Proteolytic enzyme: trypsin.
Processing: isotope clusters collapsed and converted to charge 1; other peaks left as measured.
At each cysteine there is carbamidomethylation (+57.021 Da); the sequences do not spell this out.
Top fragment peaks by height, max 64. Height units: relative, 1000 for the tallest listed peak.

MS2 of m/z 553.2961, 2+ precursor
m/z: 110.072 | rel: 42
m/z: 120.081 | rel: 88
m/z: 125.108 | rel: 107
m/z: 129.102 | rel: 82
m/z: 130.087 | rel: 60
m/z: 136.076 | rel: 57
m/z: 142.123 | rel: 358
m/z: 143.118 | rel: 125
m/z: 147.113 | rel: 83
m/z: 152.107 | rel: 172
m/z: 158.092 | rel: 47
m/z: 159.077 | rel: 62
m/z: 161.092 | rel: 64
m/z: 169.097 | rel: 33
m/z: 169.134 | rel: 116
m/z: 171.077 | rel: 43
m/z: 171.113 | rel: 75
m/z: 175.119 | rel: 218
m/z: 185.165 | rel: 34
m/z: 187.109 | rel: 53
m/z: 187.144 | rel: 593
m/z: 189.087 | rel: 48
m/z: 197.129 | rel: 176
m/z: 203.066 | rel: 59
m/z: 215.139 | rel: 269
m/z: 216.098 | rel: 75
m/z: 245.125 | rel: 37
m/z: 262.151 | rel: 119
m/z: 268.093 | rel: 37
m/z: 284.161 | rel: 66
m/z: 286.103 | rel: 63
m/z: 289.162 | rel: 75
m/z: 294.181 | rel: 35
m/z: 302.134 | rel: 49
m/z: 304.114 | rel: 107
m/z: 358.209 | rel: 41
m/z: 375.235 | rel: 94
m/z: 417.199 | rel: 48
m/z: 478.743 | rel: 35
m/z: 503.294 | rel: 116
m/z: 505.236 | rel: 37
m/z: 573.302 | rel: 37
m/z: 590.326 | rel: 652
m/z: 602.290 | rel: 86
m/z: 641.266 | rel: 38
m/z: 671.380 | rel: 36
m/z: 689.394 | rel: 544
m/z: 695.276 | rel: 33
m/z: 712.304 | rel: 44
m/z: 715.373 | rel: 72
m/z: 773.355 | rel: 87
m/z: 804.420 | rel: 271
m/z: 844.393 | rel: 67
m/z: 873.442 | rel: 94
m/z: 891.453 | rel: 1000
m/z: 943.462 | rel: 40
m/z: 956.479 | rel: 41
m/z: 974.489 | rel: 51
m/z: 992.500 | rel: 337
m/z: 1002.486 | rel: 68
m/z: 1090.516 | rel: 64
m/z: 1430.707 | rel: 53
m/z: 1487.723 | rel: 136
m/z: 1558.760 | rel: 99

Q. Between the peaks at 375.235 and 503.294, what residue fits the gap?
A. It works out to 128.059, which fits glutamine (Q) (residue mass 128.059).

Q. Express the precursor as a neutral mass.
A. By the relation M = (m/z − 1.00728) × 2, M is 1104.578 Da.

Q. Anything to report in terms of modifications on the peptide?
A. The answer is no.

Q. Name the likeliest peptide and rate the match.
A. LTSDVSQLSR - confident

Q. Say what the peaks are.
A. y1-NH3 158.092 | int. TS-CO 161.092 | int. VS-H2O 169.097 | int. TS-H2O 171.077 | y1 175.119 | int. VS 187.109 | a2 187.144 | int. TS 189.087 | b2-H2O 197.129 | int. SD 203.066 | b2 215.139 | int. SQ 216.098 | y2-NH3 245.125 | y2 262.151 | b3-H2O 284.161 | int. TSD-H2O 286.103 | int. SDV 302.134 | int. TSD 304.114 | y3-NH3 358.209 | y3 375.235 | b4 417.199 | y4 503.294 | y5-NH3 573.302 | y5 590.326 | y6-H2O 671.380 | y6 689.394 | y7 804.420 | y8-H2O 873.442 | y8 891.453 | y9-H2O 974.489 | y9 992.500

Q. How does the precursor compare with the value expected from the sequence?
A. Expected m/z 553.2960; deviation +0.1 ppm.

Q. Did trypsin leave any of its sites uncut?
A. Missed sites: 0.